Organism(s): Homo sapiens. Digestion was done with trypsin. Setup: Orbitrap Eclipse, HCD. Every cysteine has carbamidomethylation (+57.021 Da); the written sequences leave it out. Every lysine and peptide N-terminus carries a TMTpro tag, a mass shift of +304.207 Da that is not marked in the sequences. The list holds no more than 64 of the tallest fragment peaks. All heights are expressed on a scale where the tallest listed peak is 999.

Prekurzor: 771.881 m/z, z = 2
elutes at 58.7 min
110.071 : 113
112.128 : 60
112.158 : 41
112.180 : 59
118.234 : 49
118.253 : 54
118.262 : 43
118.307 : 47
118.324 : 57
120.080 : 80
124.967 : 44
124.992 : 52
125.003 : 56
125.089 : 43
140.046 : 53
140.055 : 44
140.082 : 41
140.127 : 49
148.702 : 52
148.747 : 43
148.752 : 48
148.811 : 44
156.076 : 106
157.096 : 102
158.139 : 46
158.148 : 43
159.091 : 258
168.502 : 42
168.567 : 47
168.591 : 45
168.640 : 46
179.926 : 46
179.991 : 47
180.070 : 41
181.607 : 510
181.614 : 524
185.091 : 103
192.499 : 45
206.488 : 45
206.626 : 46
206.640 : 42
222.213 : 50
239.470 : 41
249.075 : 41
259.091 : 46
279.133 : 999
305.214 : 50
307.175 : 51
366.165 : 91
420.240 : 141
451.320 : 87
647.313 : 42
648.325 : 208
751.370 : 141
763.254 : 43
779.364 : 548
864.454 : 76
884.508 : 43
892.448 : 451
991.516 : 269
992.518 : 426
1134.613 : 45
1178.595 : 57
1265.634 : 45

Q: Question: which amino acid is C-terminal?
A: It is tyrosine (Y).

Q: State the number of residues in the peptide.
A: 11 amino acid residues.

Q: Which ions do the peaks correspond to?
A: y2+ +PY at 279.133; y3+ +S at 366.165; b1+ +D at 420.240; b4+ +NGG at 648.325; b5+ +M at 779.364; b6+ +L at 892.448; b7+ +V at 991.516; a5+ at 751.370; a6+ at 864.454; internal SP-CO at 157.096; internal SP at 185.091; imm W at 159.091; cleaved tag at 305.214

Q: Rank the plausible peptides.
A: DNGGMLVWSPY, secure, 99%

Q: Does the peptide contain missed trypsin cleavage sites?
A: It has none.

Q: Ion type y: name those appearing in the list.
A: y2 and y3.

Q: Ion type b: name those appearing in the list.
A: b1, b4, b5, b6 and b7.

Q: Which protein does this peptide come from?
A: REST corepressor 3 (RCOR3, Q9P2K3), residues 25 to 35.